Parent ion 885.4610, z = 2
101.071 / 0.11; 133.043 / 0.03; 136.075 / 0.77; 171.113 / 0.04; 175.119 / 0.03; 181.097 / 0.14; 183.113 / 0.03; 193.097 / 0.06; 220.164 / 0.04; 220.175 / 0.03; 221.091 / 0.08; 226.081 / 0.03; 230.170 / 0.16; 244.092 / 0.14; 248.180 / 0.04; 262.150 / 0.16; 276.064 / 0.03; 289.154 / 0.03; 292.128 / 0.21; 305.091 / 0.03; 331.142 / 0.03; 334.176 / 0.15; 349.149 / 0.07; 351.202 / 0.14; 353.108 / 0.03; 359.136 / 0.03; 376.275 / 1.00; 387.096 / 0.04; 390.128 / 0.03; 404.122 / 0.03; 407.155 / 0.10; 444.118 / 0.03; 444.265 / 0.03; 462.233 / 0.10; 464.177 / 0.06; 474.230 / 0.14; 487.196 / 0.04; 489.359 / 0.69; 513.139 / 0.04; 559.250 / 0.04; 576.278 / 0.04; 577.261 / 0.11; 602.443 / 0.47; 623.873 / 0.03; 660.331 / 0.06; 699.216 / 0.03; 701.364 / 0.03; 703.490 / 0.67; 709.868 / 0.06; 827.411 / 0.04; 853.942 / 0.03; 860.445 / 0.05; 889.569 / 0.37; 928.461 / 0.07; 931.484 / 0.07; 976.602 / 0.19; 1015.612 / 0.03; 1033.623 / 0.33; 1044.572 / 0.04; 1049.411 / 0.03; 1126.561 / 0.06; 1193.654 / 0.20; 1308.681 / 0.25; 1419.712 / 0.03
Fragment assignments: 376.275 y1 +K[+229.1629]; 489.359 y2 +L; 602.443 y3 +L; 703.490 y4 +T; 889.569 y5 +W; 976.602 y6 +S; 1033.623 y7 +G; 1193.654 y8 +C[+57.0215]; 1308.681 y9 +D; 171.113 b2 +LG; 334.176 b3 +Y; 462.233 b4 +Q; 577.261 b5 +D; 1015.612 y7-H2O; 1419.712 y10-NH3; 709.868 y10-H2O++; 559.250 b5-H2O; 1049.411 b9-H2O; 193.097 int GY-CO; 221.091 int GY; 244.092 int QD; 276.064 int DC[+57.0215]; 292.128 int YQ; 305.091 int C[+57.0215]GS; 331.142 int GSW; 349.149 int GYQ; 404.122 int QDC[+57.0215]; 407.155 int YQD; 464.177 int GYQD; 101.071 imm Q; 133.043 imm C(cam); 136.075 imm Y; 230.170 cleaved tag
Sequence: LGYQDC[+57.0215]GSWTLLK[+229.1629]
Est. probability: 0.99
Bond coverage: 11 of 12
Stretches of unproven order: L1-G2

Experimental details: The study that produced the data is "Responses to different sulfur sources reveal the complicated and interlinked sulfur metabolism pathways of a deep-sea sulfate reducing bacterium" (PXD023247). The sample is from Oceanidesulfovibrio marinus. Conditions of this sample: run type: fraction series; strain: CS1; material: cells. The peptides result from digestion with trypsin. Note that the data were acquired on Q Exactive Plus with HCD fragmentation.